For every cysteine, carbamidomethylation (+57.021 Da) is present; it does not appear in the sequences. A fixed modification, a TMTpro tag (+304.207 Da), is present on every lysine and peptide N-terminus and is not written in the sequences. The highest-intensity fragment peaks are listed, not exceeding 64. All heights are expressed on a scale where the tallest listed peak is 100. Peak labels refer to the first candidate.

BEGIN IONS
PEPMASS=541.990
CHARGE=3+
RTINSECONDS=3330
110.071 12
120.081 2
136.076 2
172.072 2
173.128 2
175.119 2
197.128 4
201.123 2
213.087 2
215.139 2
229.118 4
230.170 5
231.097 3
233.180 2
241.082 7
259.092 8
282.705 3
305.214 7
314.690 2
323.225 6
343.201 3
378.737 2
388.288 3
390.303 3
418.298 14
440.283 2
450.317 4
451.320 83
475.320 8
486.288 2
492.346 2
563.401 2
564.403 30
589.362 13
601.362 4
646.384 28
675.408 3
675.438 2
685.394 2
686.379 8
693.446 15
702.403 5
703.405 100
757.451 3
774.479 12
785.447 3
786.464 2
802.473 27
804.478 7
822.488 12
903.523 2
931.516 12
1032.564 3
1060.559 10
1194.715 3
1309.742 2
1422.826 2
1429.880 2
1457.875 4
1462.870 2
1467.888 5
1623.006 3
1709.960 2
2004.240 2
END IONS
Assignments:
172.072	int. GN
201.123	int. VE-CO
229.118	int. VE
231.097	int. EE-CO
241.082	int. EE-H2O
259.092	int. EE
282.705	y2++
305.214	cleaved tag
390.303	a1
418.298	b1
451.320	y1
475.320	b2
564.403	y2
589.362	b3
646.384	b4
675.408	a5
675.438	y3-H2O
685.394	b5-H2O
686.379	b5-NH3
693.446	y3
703.405	b5
774.479	a6
785.447	b6-NH3
802.473	b6
804.478	y4-H2O
822.488	y4
903.523	a7
931.516	b7
1032.564	a8
1060.559	b8
Proposed peptides:
1. IGNGGVEEIK (confident, 99%)
Formula: C59[13C]14H124N14[15N]4O22 | Intensity explained: 81% | Cleavages seen: 9 of 9 | Order not shown by the fragments: none

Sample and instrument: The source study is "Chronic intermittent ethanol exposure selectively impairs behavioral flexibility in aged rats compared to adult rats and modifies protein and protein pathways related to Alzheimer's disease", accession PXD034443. The sample was sourced from Rattus norvegicus. Sample details: material: hippocampus; time: young adult (8 weeks old at start); tmt mix: ethanol gavage and water gavage rats; fraction: 24. The digest was prepared with trypsin. Instrument for these spectra: Q Exactive HF.